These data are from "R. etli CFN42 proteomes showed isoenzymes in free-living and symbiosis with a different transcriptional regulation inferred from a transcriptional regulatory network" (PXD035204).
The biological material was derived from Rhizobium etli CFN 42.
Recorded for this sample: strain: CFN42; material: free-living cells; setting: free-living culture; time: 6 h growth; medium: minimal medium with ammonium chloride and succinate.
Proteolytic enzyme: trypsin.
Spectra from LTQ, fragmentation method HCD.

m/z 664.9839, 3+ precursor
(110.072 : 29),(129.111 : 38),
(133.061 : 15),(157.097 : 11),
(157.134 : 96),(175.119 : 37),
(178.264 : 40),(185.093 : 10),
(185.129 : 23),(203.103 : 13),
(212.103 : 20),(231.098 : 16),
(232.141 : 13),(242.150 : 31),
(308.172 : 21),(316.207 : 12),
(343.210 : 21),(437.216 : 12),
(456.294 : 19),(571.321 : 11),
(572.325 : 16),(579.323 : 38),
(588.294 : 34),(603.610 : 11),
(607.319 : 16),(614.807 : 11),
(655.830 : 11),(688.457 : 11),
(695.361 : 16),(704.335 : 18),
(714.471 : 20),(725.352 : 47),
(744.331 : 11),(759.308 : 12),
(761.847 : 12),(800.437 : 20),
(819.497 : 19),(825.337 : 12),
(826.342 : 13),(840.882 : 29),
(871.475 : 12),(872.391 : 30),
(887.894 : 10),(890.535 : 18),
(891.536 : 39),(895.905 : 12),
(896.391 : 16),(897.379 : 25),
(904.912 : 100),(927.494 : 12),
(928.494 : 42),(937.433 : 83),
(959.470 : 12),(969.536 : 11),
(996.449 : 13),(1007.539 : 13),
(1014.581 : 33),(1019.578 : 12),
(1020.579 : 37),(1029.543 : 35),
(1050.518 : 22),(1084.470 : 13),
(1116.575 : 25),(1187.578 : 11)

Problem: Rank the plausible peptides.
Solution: AIGAGTDGYHLPDHPMQGR, 0.99

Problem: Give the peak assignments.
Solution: y17++ = 904.912, a2+ = 157.134, y8+ = 937.433, y6+ = 725.352, y1+ = 175.119, y5+ = 588.294, b3+ = 242.150, y15++ = 840.882, Imm-H = 110.072, b2+ = 185.129, y9+ = 1050.518, y12++ = 704.335, y2+ = 232.141, y17-H2O++ = 895.905, y13++ = 761.847, y10+ = 1187.578, y17+++ = 603.610
Probable second peptide in the scan: NPSTGAEVDIPAR (2+, m/z 663.84): b2+ = 212.103, y3+ = 343.210, y4+ = 456.294, y5+ = 571.321, y9+ = 927.494